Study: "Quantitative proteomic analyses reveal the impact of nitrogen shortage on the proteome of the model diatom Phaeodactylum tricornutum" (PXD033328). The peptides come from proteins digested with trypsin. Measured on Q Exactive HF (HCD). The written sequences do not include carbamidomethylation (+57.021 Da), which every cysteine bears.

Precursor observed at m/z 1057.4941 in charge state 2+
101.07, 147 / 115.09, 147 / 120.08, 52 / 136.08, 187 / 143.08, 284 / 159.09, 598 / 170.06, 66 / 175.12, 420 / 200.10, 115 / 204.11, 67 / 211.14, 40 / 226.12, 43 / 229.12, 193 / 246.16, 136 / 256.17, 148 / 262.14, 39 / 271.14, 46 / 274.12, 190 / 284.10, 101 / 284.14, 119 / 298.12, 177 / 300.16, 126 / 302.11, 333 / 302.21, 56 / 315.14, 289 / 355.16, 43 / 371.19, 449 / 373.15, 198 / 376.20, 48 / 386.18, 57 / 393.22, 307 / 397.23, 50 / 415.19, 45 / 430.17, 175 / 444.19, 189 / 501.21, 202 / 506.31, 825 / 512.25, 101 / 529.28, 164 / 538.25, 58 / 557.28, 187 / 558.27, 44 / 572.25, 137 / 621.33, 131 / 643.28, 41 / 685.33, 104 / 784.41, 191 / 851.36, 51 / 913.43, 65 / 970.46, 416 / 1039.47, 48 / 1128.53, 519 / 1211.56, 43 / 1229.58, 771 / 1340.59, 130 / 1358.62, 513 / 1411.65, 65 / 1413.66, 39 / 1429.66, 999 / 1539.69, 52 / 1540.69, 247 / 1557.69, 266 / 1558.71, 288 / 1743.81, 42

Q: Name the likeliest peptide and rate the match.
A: AAIDWQAETASGEYDIFAR
Certainty: 99%
Also possible: n/a

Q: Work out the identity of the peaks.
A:
| m/z | ion |
|---|---|
| 101.07 | imm(Q) |
| 115.09 | a2 |
| 120.08 | imm(F) |
| 136.08 | imm(Y) |
| 143.08 | b2 |
| 159.09 | imm(W) |
| 175.12 | y1 |
| 200.10 | internal-QA |
| 229.12 | internal-ID |
| 246.16 | y2 |
| 256.17 | b3 |
| 274.12 | internal-DW-CO |
| 300.16 | internal-AID |
| 302.11 | internal-DW |
| 315.14 | internal-WQ |
| 371.19 | b4 |
| 376.20 | y3-NH3 |
| 386.18 | internal-WQA |
| 393.22 | y3 |
| 415.19 | internal-IDW |
| 430.17 | internal-DWQ |
| 501.21 | internal-DWQA |
| 506.31 | y4 |
| 529.28 | a5 |
| 557.28 | b5 |
| 621.33 | y5 |
| 685.33 | b6 |
| 784.41 | y6 |
| 913.43 | y7 |
| 970.46 | y8 |
| 1039.47 | b10-H2O |
| 1128.53 | y10 |
| 1211.56 | y11-H2O |
| 1229.58 | y11 |
| 1340.59 | y12-H2O |
| 1358.62 | y12 |
| 1411.65 | y13-H2O |
| 1429.66 | y13 |
| 1539.69 | y14-H2O |
| 1540.69 | y14-NH3 |
| 1557.69 | y14 |
| 1743.81 | y15 |

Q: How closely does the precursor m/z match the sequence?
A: Taking 1057.4949 as the calculated m/z, the error equals -0.8 ppm.

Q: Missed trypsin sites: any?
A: Missed cleavages: none.